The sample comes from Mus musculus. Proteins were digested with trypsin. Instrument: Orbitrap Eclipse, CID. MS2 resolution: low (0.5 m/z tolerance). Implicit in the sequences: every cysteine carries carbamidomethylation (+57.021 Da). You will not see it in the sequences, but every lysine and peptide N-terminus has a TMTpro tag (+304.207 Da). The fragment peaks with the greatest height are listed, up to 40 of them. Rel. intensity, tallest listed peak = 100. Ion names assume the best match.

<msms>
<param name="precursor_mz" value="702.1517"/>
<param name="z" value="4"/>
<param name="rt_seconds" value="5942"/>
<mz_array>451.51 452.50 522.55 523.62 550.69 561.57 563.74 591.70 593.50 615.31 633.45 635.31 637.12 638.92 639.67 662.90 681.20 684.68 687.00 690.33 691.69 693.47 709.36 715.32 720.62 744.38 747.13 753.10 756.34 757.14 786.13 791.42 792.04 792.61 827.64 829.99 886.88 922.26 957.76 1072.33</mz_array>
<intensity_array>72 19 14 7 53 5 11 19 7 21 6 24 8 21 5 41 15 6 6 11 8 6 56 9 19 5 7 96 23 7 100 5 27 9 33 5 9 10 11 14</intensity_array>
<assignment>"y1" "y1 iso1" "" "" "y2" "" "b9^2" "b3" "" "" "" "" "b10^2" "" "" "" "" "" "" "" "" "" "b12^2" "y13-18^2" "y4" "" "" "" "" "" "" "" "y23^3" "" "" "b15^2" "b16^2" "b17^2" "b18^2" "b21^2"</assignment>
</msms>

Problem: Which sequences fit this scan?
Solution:
#1 QASHLGGAVFSGAGNIAAATGLVK (0.99)

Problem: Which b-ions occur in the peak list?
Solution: b3, b9, b10, b12, b15, b16, b17, b18 and b21.

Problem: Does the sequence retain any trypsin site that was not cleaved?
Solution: Zero missed sites.